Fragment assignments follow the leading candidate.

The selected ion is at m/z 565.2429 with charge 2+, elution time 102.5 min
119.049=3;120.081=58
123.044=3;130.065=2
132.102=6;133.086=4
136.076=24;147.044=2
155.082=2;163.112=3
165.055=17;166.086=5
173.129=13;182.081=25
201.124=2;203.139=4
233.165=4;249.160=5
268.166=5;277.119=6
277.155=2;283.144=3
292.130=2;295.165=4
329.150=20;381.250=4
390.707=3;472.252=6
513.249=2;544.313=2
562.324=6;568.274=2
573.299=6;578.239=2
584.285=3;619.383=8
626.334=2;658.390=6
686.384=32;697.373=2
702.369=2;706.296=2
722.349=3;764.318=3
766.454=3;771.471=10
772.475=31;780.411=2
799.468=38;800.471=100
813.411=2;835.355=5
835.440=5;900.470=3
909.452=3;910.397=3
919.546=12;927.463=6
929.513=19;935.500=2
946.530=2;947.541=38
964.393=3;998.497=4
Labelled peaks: 166.09 is y1, 578.24 is b5, 764.32 is b6, 835.36 is b7, 964.39 is b8, 277.12 is y2-H2O, 120.08 is Imm-F
Proposed sequence: HMPDPWAEF
How sure: highly likely, 90%
Elemental formula: C53H68N12O14S | Theoretical neutral mass: 1128.4699 Da | Share of listed intensity explained: 13% | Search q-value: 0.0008 | Species: Homo sapiens | Precursor neutral mass: 1128.471 Da

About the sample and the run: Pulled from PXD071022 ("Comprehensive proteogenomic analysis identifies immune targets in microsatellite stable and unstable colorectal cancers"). Sample from Homo sapiens. Recorded for this sample: material: primary tumor tissue (colon); clinical group: colorectal adenocarcinoma; extract: HLA class I peptides (W6/32 immunoprecipitation). These peptides were analyzed without prior protease digestion. The peptides were measured on Orbitrap Ascend.